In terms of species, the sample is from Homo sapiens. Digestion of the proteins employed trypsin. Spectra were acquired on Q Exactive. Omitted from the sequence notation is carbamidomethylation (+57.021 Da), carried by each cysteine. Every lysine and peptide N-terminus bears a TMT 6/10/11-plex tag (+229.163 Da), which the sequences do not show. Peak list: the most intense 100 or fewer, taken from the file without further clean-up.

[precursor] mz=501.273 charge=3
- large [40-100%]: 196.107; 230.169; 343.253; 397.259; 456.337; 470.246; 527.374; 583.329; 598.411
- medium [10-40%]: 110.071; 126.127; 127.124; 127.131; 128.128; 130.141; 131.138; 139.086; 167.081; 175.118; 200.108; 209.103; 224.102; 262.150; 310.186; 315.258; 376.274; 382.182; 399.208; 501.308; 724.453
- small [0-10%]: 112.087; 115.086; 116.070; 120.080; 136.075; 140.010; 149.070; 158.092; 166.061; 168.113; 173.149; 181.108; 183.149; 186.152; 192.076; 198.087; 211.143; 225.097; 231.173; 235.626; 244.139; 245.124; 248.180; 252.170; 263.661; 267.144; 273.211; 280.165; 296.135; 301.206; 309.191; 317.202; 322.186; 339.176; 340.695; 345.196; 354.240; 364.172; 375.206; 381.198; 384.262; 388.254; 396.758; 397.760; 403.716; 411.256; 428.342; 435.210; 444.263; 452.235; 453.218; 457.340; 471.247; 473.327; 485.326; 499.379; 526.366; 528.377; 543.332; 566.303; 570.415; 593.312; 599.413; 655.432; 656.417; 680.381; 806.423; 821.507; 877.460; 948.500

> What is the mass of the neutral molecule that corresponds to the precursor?
Neutral mass: 1500.797 Da; formula: (m/z − 1.00728) × 3.

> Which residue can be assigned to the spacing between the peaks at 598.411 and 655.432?
They sit 57.021 apart, and that matches glycine (G) (residue mass 57.021).

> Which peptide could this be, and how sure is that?
LLAAGS(+79.97)PLAHSR (confidence 0.99)

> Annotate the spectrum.
110.071 (imm H), 112.087 (imm R-NH3), 126.127 (reporter ion), 127.124 (reporter ion), 127.131 (reporter ion), 128.128 (reporter ion), 130.141 (reporter ion), 131.138 (reporter ion), 158.092 (y(1)-NH3), 175.118 (y(1)), 181.108 (AH-CO internal), 183.149 (PL-CO internal), 200.108 (y(3)²⁺), 209.103 (AH internal), 211.143 (PL internal), 225.097 (HS internal), 230.169 (tag ion), 231.173 (tag ion M+1), 235.626 (y(4)²⁺), 244.139 (y(2)-H2O), 245.124 (y(2)-NH3), 262.150 (y(2)), 296.135 (AHS internal), 315.258 (a(1)), 322.186 (LAH internal), 340.695 (y(6)²⁺), 343.253 (b(1)), 375.206 (y(7)-H3PO4²⁺), 381.198 (y(3)-H2O), 382.182 (y(3)-NH3), 399.208 (y(3)), 403.716 (y(8)-H3PO4²⁺), 428.342 (a(2)), 452.235 (y(4)-H2O), 453.218 (y(4)-NH3), 456.337 (b(2)), 457.340 (b(2) M+1), 470.246 (y(4)), 471.247 (y(4) M+1), 499.379 (a(3)), 527.374 (b(3)), 528.377 (b(3) M+1), 566.303 (y(5)-NH3), 570.415 (a(4)), 583.329 (y(5)), 598.411 (b(4)), 599.413 (b(4) M+1), 655.432 (b(5)), 680.381 (y(6)), 724.453 (b(6)-H3PO4), 806.423 (y(8)-H3PO4), 821.507 (b(7)-H3PO4), 877.460 (y(9)-H3PO4), 948.500 (y(10)-H3PO4)

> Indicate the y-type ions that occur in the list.
y1, y2, y3, y4, y5 and y6.

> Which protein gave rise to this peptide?
Palmitoyltransferase ZDHHC14 (ZDHHC14, Q8IZN3), residues 450 to 461.

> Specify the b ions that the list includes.
b1, b2, b3, b4 and b5.